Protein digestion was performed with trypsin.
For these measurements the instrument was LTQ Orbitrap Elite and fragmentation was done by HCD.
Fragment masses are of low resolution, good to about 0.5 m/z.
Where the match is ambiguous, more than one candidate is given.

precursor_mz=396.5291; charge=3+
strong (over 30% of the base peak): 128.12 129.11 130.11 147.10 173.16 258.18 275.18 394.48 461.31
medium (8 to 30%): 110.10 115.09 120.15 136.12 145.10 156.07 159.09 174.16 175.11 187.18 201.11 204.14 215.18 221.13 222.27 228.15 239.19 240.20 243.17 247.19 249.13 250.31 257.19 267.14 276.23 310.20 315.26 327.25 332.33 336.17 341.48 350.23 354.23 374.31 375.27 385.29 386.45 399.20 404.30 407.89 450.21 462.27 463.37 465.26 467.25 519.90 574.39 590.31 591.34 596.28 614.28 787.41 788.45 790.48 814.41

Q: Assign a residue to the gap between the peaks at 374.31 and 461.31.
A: The observed gap, 87.00, agrees with the residue mass of serine (S), 87.03.

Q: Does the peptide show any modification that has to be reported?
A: No modification to report.

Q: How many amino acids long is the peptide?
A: It contains 10 residues.

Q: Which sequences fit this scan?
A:
1. MEHSELSVQK (0.99)

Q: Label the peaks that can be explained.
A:
- 147.10: y1
- 275.18: y2
- 374.31: y3
- 461.31: y4
- 574.39: y5
- 790.48: y7
- 614.28: b5
- 814.41: b7
- 407.89: b7^2
- 129.11: y1-18
- 257.19: y2-18
- 258.18: y2-17
- 467.25: b4-18
- 596.28: b5-18
- 243.17: b2-18 or b4^2
- 110.10: imm. H
- 462.27: y4 iso1